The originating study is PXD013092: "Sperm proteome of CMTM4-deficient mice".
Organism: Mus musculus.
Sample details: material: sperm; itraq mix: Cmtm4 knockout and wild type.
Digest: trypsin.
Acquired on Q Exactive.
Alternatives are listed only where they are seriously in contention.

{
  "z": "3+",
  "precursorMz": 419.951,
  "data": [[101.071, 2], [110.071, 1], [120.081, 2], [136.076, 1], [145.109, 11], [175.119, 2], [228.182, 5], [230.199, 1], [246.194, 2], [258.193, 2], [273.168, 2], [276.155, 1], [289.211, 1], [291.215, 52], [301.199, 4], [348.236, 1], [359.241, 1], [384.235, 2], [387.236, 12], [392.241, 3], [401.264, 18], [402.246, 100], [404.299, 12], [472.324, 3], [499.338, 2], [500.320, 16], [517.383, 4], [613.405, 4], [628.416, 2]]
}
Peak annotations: y1+ at 291.215, y2+ at 404.299, y3+ at 517.383, b1+ at 258.193, b2+ at 387.236, b3+ at 500.320, b4+ at 613.405, y4-NH3+ at 628.416, a1+ at 230.199, a2+ at 359.241, a3+ at 472.324, immonium Q at 101.071, tag ion at 145.109
Sequences that fit:
1. [iTRAQ4plex]-LEILQIIK[iTRAQ4plex] (0.85)
2. [iTRAQ4plex]-LEILQLLK[iTRAQ4plex] (0.15)
Mass alone cannot separate the I and L versions.
Bond coverage: 7 of 7